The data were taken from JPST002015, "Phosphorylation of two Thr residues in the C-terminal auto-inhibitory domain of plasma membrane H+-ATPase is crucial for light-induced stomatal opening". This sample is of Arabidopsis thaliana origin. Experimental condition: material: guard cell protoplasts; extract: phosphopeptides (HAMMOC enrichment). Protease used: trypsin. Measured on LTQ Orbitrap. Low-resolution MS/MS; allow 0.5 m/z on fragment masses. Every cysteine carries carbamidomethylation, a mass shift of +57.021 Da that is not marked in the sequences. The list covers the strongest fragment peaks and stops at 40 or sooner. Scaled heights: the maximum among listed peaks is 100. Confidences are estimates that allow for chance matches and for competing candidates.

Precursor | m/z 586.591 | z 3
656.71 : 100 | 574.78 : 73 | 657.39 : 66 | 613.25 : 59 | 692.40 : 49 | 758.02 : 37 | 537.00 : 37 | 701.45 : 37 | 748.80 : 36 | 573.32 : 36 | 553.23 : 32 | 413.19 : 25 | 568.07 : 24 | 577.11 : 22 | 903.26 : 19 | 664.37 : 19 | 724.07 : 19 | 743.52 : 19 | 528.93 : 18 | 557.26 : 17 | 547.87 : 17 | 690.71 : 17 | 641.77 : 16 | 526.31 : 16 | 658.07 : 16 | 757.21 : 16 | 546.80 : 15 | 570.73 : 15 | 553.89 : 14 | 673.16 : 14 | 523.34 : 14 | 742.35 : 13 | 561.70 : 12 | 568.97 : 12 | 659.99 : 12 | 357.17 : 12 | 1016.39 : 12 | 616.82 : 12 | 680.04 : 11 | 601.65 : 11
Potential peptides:
1. DGALTSNDELESIS(ph)AR, strong, 95%
PTMs: phosphorylation on S14
Elemental formula: C67H113N20O33P
Monoisotopic mass: 1756.7517 Da
Matched intensity: 31%
Observed mass: 1756.751 Da
Ion assignments: {"y3": 413.19, "y4": 526.31, "y5": 613.25, "y6": 742.35, "y12 2+": 701.45, "y13 2+": 758.02, "b4": 357.17, "b9": 903.26, "b10": 1016.39, "b11 2+": 573.32, "b12 2+": 616.82, "b13-H2O 2+": 664.37, "b15-H3PO4 2+": 743.52}